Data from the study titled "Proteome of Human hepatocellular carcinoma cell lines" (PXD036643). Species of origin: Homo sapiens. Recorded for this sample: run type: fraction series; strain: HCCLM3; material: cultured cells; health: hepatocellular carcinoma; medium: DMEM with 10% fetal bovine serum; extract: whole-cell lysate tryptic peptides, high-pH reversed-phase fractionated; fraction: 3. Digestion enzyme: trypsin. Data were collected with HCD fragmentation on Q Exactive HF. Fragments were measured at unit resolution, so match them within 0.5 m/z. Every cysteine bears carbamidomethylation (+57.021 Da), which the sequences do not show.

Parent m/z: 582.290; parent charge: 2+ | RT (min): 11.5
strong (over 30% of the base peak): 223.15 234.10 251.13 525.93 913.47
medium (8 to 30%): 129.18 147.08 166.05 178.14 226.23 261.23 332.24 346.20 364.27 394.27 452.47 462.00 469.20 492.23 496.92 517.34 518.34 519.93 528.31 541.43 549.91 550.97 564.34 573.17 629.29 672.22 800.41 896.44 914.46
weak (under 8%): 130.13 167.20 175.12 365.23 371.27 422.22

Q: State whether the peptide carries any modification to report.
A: No, none to report.

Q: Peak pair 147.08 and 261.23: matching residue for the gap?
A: Delta = 114.15; match: asparagine (N) (residue mass 114.04).

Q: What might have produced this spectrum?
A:
1) LHIGNHCANK: confident

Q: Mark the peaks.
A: 129.18 y1-H2O, 147.08 y1, 223.15 a2, 251.13 b2, 261.23 y2, 332.24 y3, 346.20 b3-H2O, 364.27 b3, 452.47 b8++, 492.23 y4, 517.34 b5-H2O, 518.34 b5-NH3, 525.93 y9++, 573.17 p-H2O++, 629.29 y5, 800.41 y7, 896.44 y8-NH3, 913.47 y8, 914.46 y8 M+1

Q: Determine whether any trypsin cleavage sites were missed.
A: Count: 0.